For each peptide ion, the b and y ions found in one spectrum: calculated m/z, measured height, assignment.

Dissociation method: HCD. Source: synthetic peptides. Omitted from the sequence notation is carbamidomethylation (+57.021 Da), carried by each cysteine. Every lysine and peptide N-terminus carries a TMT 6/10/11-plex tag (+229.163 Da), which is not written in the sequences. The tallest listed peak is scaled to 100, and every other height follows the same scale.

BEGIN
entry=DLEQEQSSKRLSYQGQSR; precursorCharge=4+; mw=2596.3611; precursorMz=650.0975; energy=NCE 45
peak_mz | Abund [%] | annotation
1070.551 | 1 | y16^2
1059.516 | 1 | b7
1006.030 | 2 | y15^2
972.484 | 3 | b6
942.000 | 2 | y14^2
938.469 | 11 | y8
844.425 | 10 | b5
825.385 | 14 | y7
813.450 | 2 | y12^2
808.424 | 4 | b17^3
779.413 | 2 | b16^3
769.934 | 2 | y11^2
752.406 | 4 | b9^2
751.731 | 2 | y17^3
738.353 | 7 | y6
736.727 | 2 | b15^3
717.720 | 2 | b14^3
715.382 | 20 | b4
671.022 | 2 | y15^3
587.324 | 55 | b3
585.322 | 4 | y13^3
575.290 | 9 | y5
547.789 | 2 | y9^2
458.281 | 54 | b2
447.231 | 20 | y4
390.210 | 4 | y3
345.197 | 100 | b1
262.151 | 12 | y2
175.119 | 64 | y1
END

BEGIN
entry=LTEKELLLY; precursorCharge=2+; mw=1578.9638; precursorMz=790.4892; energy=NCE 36
peak_mz | Abund [%] | annotation
1285.813 | 2 | b7
1237.724 | 5 | y8
1172.729 | 3 | b6
1136.676 | 2 | y7
1059.645 | 4 | b5
1007.634 | 3 | y6
699.952 | 39 | b8^2
643.410 | 100 | b7^2
586.868 | 100 | b6^2
530.326 | 71 | b5^2
465.805 | 5 | b4^2
444.302 | 4 | b2
343.254 | 11 | b1
295.165 | 2 | y2
182.081 | 2 | y1
END

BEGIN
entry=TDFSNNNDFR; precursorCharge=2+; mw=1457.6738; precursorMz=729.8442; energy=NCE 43
peak_mz | Abund [%] | annotation
1284.569 | 2 | b9
1137.501 | 3 | b8
1128.470 | 2 | y9
1022.474 | 1 | b7
1013.444 | 9 | y8
908.431 | 3 | b6
866.375 | 2 | y7
794.388 | 6 | b5
779.343 | 1 | y6
680.345 | 7 | b4
665.300 | 2 | y5
593.313 | 11 | b3
551.257 | 1 | y4
446.245 | 39 | b2
437.214 | 2 | y3
331.218 | 8 | b1
322.187 | 100 | y2
175.119 | 27 | y1
END

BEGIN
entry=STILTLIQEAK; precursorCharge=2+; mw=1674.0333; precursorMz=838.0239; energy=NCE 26
peak_mz | Abund [%] | annotation
1358.846 | 23 | y10
1299.772 | 30 | b10
1257.798 | 16 | y9
1228.735 | 44 | b9
1144.714 | 63 | y8
1099.692 | 33 | b8
1031.630 | 83 | y7
971.634 | 90 | b7
930.582 | 50 | y6
858.550 | 80 | b6
817.498 | 100 | y5
745.466 | 61 | b5
704.414 | 92 | y4
644.418 | 72 | b4
576.355 | 53 | y3
531.334 | 64 | b3
447.313 | 75 | y2
418.250 | 37 | b2
376.276 | 57 | y1
317.202 | 26 | b1
END

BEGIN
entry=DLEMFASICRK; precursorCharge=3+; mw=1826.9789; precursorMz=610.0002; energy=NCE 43
peak_mz | Abund [%] | annotation
1241.670 | 6 | y8
1110.629 | 8 | y7
1023.502 | 10 | b7
963.561 | 9 | y6
936.470 | 17 | b6
892.524 | 8 | y5
865.433 | 26 | b5
805.492 | 2 | y4
742.402 | 22 | y10^2
726.862 | 5 | b10^2
718.364 | 87 | b4
692.407 | 4 | y3
685.860 | 7 | y9^2
621.338 | 14 | y8^2
587.324 | 100 | b3
555.818 | 6 | y7^2
532.377 | 3 | y2
482.284 | 5 | y6^2
458.281 | 25 | b2
446.765 | 3 | y5^2
403.249 | 2 | y4^2
376.276 | 60 | y1
346.707 | 2 | y3^2
345.197 | 68 | b1
266.692 | 4 | y2^2
END